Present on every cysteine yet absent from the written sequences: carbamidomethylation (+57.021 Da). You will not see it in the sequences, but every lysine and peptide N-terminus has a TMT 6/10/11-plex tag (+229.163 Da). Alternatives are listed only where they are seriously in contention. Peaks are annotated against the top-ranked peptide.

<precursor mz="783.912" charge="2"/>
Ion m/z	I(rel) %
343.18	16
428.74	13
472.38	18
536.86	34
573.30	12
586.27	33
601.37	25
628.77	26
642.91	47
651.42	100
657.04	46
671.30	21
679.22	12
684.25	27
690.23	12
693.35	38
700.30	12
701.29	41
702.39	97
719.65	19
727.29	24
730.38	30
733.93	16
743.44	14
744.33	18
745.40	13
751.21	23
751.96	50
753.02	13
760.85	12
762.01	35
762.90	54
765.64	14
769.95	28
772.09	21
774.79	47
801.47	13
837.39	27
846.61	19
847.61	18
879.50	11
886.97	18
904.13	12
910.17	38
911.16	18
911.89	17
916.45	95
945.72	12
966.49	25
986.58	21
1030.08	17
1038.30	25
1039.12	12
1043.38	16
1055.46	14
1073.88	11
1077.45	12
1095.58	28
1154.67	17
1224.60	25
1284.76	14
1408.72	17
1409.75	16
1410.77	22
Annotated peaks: 651.42 [y5+] | 837.39 [y7+ +AD] | 966.49 [y8+ +E] | 1095.58 [y9+ +E] | 1224.60 [y10+ +E] | 343.18 [b1+ +L] | 472.38 [b2+ +E] | 601.37 [b3+ +E] | 730.38 [b4+ +E] | 801.47 [b5+ +A] | 916.45 [b6+ +D] | 536.86 [b7++ +R] | 586.27 [b8++ +V] | 1284.76 [b9+ +I] | 642.91 [b9++] | 693.35 [b10++ +T] | 1055.46 [b7-NH3+] | 1154.67 [b8-NH3+] | 573.30 [a3+] | 702.39 [a4+] | 774.79 [precursor-H2O++]
Hits:
- LEEEADRVITY - 99%
PTMs: only the fixed ones
Calculated monoisotopic mass: 1565.8140 Da
Explained intensity: 46%
Bonds covered: 10 of 10
Organism: Rattus norvegicus

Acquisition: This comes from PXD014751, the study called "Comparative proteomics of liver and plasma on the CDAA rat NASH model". The material is from Rattus norvegicus. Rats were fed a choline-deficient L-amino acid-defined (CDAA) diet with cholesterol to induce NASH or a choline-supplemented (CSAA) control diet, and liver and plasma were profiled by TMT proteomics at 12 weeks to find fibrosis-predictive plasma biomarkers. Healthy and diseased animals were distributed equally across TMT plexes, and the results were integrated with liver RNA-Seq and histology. The digestion used trypsin. Instrument used: Orbitrap Fusion Lumos. Fragmentation used: CID. Fragment masses are of low resolution, good to about 0.5 m/z.